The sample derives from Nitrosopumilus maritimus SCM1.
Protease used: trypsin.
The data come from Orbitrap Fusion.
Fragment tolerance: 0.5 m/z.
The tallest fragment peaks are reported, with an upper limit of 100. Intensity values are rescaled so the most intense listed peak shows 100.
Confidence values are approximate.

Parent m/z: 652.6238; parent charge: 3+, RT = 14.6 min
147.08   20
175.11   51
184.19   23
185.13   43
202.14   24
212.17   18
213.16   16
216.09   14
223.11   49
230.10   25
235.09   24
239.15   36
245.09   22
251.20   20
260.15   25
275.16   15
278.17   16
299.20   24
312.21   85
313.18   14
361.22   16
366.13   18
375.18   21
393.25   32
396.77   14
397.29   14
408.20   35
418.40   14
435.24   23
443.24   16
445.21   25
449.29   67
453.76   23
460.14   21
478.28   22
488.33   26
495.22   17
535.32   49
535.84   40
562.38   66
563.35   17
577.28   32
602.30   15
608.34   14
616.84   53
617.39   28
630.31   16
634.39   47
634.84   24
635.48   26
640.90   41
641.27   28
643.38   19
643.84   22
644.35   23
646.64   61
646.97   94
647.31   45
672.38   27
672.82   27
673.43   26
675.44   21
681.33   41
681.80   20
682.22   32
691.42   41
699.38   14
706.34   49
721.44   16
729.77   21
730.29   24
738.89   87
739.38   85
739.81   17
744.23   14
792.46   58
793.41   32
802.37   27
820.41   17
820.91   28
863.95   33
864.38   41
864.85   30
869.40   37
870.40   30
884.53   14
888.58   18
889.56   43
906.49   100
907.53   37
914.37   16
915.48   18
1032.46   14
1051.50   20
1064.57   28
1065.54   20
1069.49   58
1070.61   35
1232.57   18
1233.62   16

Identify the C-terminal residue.
Arginine, i.e. R.

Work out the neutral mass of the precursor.
Neutral mass: 1954.850 Da; formula: (m/z − 1.00728) × 3.

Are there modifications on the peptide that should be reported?
None.

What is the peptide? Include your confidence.
* QTSYDEYYNTELHHR - 99%

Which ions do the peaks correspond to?
175.11: y1
202.14: a2
212.17: b2-18
230.10: b2
299.20: b3-18
312.21: y2
396.77: y6^2+
435.24: b7-18^2+
449.29: y3
453.76: y7^2+
535.32: y8^2+
562.38: y4
563.35: y4 iso1
577.28: b5-18
616.84: y9^2+
646.97: p-18^3+
681.33: y10^2+
691.42: y5
706.34: b6-18
738.89: y11^2+
792.46: y6
793.41: y6 iso1
820.41: y12^2+
863.95: y13^2+
906.49: y7
907.53: y7 iso1
914.37: y14^2+
1032.46: b8-18
1069.49: y8
1070.61: y8 iso1
1232.57: y9
1233.62: y9 iso1

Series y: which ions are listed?
y1, y2, y3, y4, y5, y6, y7, y8, y9, y10, y11, y12, y13 and y14.

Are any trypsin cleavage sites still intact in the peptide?
None were missed.